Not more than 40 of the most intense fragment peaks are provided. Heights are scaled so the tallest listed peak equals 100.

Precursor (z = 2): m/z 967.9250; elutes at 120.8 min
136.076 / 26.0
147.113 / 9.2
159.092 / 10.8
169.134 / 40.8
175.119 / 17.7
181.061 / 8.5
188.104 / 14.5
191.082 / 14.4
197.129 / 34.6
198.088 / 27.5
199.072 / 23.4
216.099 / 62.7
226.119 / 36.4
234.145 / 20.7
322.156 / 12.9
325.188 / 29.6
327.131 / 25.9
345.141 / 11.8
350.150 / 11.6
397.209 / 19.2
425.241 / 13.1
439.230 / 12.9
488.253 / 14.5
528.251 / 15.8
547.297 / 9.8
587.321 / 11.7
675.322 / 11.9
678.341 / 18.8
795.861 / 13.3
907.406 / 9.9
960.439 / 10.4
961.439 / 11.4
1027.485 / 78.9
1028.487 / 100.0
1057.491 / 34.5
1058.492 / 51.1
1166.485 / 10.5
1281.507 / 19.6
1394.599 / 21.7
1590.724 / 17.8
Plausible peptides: {"NTEPVLDSDGS(-h2o)YFMYSK": "65%", "NTEPVLDSD(-h2o)GSYFMYSK": "10%", "NTEPVLDS(-h2o)DGSYFMYSK": "10%"}
The doubt is over which residue is modified.
Precursor neutral mass: 1933.835 Da
Labelled peaks, assuming the first: Imm-Y 136.076, y1 147.113, a2 188.104, b2-H2O 198.088, b2-NH3 199.072, b2 216.099, y2 234.145, b3-H2O 327.131, b3 345.141, y3 397.209, PVLD internal 425.241, y4 528.251, y5 675.322, y14++ 795.861, y7 907.406, y10 1166.485, y11 1281.507, y12 1394.599, y14 1590.724

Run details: The proteins had been digested by trypsin. MS instrument: Q Exactive HF | fragmentation: HCD.